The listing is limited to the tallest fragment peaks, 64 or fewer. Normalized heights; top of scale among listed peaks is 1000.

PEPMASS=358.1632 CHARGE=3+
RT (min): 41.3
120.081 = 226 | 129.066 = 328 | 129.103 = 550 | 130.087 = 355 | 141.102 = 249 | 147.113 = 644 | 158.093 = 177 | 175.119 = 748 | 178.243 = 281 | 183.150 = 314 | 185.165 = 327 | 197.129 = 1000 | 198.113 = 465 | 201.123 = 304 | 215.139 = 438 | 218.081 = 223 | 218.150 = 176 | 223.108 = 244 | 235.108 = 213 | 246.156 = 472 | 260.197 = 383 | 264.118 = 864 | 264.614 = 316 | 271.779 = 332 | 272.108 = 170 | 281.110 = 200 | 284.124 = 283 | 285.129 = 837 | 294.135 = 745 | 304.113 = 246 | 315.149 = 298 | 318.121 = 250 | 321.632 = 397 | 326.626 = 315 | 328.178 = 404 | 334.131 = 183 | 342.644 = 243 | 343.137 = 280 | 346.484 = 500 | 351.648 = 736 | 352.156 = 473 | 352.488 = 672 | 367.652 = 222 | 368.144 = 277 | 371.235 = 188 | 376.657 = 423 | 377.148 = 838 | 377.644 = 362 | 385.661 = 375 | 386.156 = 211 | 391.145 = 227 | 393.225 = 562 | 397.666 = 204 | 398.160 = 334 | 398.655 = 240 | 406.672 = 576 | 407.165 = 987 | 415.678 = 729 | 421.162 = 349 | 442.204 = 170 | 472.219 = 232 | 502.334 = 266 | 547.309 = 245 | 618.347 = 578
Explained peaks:
* 175.12 = y1 +R
* 246.16 = y2 +A
* 393.23 = y3 +F
* 351.65 = y6^2 +D(+37.95)GV
* 415.68 = y7^2 +Q
* 472.22 = y8^2 +I
* 315.15 = y8^3
* 158.09 = y1-NH3
* 342.64 = y6-H2O^2
* 343.14 = y6-NH3^2
* 406.67 = y7-H2O^2
* 407.17 = y7-NH3^2
* 215.14 = a2
* 352.16 = p-H2O^3
* 352.49 = p-NH3^3
* 120.08 = Imm-F
Ranking:
1. EIQDGVFAR with a calcium ion in place of two protons (+37.947 Da); the site is not settled (prob. 90%)
Measured neutral mass: 1071.468 Da

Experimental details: The origin of the sample is Moorella thermoacetica ATCC 39073. Digestion enzyme: trypsin. The measurements used Orbitrap Fusion Lumos as the mass spectrometer and HCD for fragmentation.